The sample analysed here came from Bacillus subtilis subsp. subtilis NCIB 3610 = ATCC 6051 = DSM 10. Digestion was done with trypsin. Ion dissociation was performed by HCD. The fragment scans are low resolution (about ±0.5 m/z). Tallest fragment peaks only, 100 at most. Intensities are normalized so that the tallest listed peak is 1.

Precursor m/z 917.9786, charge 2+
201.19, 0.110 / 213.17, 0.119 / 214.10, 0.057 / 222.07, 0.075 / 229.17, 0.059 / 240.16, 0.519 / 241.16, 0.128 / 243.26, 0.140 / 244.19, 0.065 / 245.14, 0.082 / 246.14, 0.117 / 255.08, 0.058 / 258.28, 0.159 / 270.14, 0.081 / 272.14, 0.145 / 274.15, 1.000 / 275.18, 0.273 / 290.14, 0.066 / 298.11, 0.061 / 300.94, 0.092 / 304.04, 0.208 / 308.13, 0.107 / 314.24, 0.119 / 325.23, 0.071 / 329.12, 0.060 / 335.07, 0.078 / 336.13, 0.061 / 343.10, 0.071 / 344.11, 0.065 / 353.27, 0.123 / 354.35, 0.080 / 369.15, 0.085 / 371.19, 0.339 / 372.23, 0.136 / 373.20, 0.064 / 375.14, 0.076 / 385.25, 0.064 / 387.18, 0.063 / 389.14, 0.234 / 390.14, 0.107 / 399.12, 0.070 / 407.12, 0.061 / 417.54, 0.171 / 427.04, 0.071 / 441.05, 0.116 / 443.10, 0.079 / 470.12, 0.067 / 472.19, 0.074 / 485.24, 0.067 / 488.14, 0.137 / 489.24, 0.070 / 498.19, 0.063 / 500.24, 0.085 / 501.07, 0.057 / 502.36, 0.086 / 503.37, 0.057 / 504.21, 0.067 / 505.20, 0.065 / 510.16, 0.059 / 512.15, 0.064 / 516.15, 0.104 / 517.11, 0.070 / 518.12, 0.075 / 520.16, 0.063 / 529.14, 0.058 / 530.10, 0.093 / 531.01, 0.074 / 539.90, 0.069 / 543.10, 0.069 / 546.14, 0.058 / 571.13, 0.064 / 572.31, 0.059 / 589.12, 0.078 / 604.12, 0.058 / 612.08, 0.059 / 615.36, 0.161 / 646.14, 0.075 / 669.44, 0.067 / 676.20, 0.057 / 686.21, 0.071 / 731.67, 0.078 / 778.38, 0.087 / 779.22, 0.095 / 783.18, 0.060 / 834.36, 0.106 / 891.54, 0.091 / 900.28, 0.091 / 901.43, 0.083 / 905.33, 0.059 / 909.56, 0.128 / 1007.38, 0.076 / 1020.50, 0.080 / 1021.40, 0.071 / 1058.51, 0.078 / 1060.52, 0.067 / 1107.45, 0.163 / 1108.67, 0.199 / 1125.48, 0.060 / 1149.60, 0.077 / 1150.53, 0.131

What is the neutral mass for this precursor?
1833.943 Da, where the mass equals 2 times (m/z − 1.00728).

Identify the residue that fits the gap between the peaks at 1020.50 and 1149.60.
The gap amounts to 129.10; the matching residue is glutamate (E) at residue mass 129.04.

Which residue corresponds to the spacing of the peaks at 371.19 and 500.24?
The residue mass of glutamate (E) is 129.04, which matches the gap of 129.05.

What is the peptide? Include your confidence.
EKIEADEELYLIDVR
Match probability: 99%
Alternative assignments: none in contention

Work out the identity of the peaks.
b2-H2O+ 240.16
y2+ 274.15
b3-H2O+ 353.27
b3+ 371.19
y3+ 389.14
a4+ 472.19
y4-NH3+ 485.24
b4+ 500.24
y4+ 502.36
y5+ 615.36
b6+ 686.21
y6+ 778.38
y7+ 891.54
y8+ 1020.50
y9+ 1149.60

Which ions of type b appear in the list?
b3, b4 and b6.

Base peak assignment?
Peak at m/z 274.15, assigned y2+: the last 2 residues (VR), charge 1+.

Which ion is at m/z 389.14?
The m/z 389.14 peak is y3+, meaning the last 3 residues (DVR), charge 1+.

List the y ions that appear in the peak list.
y2, y3, y4, y5, y6, y7, y8 and y9.